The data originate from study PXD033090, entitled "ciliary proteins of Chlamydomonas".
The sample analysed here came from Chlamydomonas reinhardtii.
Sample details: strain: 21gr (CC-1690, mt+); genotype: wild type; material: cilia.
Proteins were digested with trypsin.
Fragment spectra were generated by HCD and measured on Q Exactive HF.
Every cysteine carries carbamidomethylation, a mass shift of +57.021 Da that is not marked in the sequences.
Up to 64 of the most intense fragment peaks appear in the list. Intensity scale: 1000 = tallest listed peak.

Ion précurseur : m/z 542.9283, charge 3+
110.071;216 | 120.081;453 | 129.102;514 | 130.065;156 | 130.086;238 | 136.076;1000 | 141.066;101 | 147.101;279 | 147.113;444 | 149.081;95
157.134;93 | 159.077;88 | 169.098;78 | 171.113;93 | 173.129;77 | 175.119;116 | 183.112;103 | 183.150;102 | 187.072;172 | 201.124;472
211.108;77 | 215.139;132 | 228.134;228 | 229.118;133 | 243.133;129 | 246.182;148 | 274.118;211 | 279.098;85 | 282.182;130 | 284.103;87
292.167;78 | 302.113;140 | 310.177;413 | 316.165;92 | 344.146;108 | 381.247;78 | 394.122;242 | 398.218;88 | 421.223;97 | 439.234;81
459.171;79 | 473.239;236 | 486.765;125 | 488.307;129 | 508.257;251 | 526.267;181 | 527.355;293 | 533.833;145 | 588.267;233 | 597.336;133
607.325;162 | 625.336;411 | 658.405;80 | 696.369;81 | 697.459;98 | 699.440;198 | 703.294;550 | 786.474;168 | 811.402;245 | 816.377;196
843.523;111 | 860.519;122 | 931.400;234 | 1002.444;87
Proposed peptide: KYFSVADIDDYYK
Estimated confidence: 99%
Alternatives: none close
Modifications: none
Formula: C77H107N15O24
Mass error: +1.1 ppm
Explained intensity: 64%
Cleavages seen: 11 of 12
Peak identities: 147.113: y1, 310.177: y2, 473.239: y3, 588.267: y4, 703.294: y5, 816.377: y6, 931.400: y7, 1002.444: y8, 292.167: b2, 439.234: b3, 526.267: b4, 625.336: b5, 696.369: b6, 811.402: b7, 129.102: y1-18, 130.086: y1-17, 421.223: b3-18, 508.257: b4-18, 607.325: b5-18, 597.336: a5, 159.077: AD-28 internal, 171.113: VA internal, 187.072: AD internal, 201.124: DI-28 internal, 229.118: DI internal, 279.098: DY internal, 344.146: DID internal, 394.122: DDY internal, 459.171: DIDD internal, 120.081: Imm-F, 136.076: Imm-Y